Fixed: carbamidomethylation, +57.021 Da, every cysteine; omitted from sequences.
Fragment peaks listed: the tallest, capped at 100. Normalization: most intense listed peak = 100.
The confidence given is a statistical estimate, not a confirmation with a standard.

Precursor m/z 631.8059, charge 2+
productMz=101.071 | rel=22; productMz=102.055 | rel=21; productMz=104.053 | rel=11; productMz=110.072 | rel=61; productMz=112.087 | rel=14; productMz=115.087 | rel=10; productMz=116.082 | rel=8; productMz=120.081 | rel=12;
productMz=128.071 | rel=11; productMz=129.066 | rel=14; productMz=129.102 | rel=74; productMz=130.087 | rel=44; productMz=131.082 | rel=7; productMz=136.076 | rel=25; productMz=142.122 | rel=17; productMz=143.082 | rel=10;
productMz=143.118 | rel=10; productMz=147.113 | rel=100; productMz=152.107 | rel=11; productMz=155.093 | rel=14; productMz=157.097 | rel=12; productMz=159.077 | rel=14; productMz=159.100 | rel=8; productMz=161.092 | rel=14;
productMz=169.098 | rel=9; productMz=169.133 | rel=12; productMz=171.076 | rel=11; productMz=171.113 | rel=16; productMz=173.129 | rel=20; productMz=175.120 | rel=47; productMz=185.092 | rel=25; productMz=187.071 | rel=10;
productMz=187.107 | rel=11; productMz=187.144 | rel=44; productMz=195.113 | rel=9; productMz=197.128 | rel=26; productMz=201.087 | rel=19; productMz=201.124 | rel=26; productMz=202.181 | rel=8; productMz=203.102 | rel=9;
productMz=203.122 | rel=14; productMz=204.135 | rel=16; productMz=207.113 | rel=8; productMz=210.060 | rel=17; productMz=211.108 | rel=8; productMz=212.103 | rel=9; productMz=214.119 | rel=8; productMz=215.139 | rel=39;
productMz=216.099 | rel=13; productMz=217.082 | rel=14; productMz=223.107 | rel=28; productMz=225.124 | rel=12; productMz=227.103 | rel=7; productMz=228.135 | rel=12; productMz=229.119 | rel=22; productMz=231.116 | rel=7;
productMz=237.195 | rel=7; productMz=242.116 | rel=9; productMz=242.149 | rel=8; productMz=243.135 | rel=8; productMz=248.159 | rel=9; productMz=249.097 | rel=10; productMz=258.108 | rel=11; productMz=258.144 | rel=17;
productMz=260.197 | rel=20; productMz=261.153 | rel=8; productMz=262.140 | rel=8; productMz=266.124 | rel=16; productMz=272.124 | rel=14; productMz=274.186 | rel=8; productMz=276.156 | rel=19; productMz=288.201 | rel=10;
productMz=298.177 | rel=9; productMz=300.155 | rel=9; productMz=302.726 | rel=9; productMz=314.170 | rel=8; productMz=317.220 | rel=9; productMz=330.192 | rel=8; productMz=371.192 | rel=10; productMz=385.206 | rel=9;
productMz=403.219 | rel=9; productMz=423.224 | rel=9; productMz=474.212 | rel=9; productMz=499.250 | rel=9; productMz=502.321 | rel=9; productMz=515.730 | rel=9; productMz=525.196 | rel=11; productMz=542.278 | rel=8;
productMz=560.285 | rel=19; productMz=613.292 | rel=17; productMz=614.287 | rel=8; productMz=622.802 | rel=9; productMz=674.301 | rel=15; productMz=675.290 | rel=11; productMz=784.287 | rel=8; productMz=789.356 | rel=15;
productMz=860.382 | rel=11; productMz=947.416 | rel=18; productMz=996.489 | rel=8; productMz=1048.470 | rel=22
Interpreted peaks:
  102.055 immonium E
  110.072 immonium H
  120.081 immonium F
  129.102 y1-H2O
  130.087 y1-NH3
  147.113 y1
  187.144 a2
  197.128 b2-H2O
  215.139 b2
  258.144 y2-H2O
  276.156 y2
  298.177 b3-H2O
  385.206 b4-H2O
  403.219 b4
  423.224 y3
  474.212 y8++
  515.730 y9-H2O++
  542.278 y4-H2O
  560.285 y4
  622.802 parent-H2O++
  789.356 y6
  860.382 y7
  947.416 y8
  1048.470 y9
Match: LTTSANDHFEK - 0.99
Mods: none
Theoretical neutral mass: 1261.5939 Da
Precursor mass error: +2.7 ppm
Intensity explained: 39%
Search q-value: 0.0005
From protein: Myosin motor domain-containing protein (hum-8, U4PBY2)
Protein positions: 954-964
Precursor neutral mass: 1261.597 Da
Stretches of unproven order: L1-T2, N6-D7

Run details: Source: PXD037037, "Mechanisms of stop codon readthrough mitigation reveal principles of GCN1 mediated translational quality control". Species in the dataset: Caenorhabditis elegans and Homo sapiens. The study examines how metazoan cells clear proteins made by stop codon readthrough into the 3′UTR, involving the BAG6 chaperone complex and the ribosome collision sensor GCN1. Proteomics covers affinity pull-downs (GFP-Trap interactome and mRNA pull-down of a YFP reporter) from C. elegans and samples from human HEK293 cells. The peptides result from digestion with trypsin. Data were collected with HCD fragmentation on Q Exactive HF.